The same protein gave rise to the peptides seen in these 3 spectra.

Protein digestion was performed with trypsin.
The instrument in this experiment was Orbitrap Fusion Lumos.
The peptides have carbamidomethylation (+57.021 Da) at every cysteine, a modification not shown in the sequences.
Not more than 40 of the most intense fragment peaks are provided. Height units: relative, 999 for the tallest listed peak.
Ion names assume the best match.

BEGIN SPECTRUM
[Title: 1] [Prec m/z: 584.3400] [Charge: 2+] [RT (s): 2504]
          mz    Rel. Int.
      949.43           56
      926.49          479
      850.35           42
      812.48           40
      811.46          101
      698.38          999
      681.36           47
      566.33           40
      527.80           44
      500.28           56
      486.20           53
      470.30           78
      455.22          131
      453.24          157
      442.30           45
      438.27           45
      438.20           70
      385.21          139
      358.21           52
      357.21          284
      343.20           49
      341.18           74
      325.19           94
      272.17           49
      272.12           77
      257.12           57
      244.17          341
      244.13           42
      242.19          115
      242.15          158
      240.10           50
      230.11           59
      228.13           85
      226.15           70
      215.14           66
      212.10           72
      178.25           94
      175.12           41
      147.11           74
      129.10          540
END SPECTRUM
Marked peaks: 147.11 [y1] | 244.17 [y2] | 358.21 [y3] | 500.28 [y5] | 698.38 [y7] | 811.46 [y8] | 926.49 [y9] | 527.80 [y10^2] | 242.19 [b2] | 357.21 [b3] | 470.30 [b4] | 129.10 [y1-H2O] | 226.15 [y2-H2O] | 341.18 [y3-NH3] | 681.36 [y7-NH3] | 442.30 [a4] | 212.10 [internal NP] | 257.12 [internal AAN] | 455.22 [internal PTAAN]
Ranked matches:
1) LKDIPTAANPK	secure, 99%

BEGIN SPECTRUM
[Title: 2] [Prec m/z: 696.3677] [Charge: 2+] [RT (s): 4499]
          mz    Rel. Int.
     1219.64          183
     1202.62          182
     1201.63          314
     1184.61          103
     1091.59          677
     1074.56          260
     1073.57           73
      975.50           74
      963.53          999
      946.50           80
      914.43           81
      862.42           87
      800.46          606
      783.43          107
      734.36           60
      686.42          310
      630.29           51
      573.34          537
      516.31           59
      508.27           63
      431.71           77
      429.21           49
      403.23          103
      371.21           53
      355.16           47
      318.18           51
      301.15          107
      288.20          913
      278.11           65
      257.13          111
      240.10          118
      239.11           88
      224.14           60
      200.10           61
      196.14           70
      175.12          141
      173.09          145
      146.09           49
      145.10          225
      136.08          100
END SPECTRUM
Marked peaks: 175.12 [y1] | 288.20 [y2] | 403.23 [y3] | 516.31 [y4] | 573.34 [y5] | 686.42 [y6] | 800.46 [y7] | 963.53 [y8] | 1091.59 [y9] | 1219.64 [y10] | 173.09 [b2] | 301.15 [b3] | 429.21 [b4] | 783.43 [y7-NH3] | 946.50 [y8-NH3] | 1073.57 [y9-H2O] | 1074.56 [y9-NH3] | 1201.63 [y10-H2O] | 1202.62 [y10-NH3] | 145.10 [a2] | 200.10 [internal AQ] | 257.13 [internal QQ] | 278.11 [internal YN] | 136.08 [Y immonium]
Ranked matches:
1) TAQQYNLGLDLR	secure, 99%

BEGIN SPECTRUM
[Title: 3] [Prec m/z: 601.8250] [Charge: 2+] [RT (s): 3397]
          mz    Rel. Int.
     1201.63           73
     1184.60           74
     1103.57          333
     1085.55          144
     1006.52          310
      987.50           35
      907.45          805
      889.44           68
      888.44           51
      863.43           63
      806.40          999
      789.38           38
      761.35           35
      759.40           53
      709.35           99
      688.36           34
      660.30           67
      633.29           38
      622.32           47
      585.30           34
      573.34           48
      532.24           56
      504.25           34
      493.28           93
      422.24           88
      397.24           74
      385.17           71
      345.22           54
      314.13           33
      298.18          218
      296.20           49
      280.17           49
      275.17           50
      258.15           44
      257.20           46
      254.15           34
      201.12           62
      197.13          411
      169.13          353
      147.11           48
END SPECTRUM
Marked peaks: 147.11 [y1] | 275.17 [y2] | 422.24 [y3] | 493.28 [y4] | 622.32 [y5] | 709.35 [y6] | 806.40 [y7] | 907.45 [y8] | 1006.52 [y9] | 1103.57 [y10] | 197.13 [b2] | 296.20 [b3] | 397.24 [b4] | 258.15 [y2-NH3] | 789.38 [y7-NH3] | 889.44 [y8-H2O] | 169.13 [a2] | 201.12 [internal VT] | 280.17 [internal PVT-H2O] | 298.18 [internal PVT] | 314.13 [internal PSE] | 385.17 [internal PSEA] | 532.24 [internal PSEAF] | 660.30 [internal PSEAFQ]
Ranked matches:
1) VPVTPSEAFQK	secure, 99%

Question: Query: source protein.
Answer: glutamate dehydrogenase [NAD(P)(+)] (g.38280, A0A1B6EWB4, Cuerna arida).

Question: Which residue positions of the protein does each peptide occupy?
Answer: LKDIPTAANPK (41-51), VPVTPSEAFQK (472-482), TAQQYNLGLDLR (511-522).

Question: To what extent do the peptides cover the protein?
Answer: The covered part amounts to 34 of 544 residues (6%).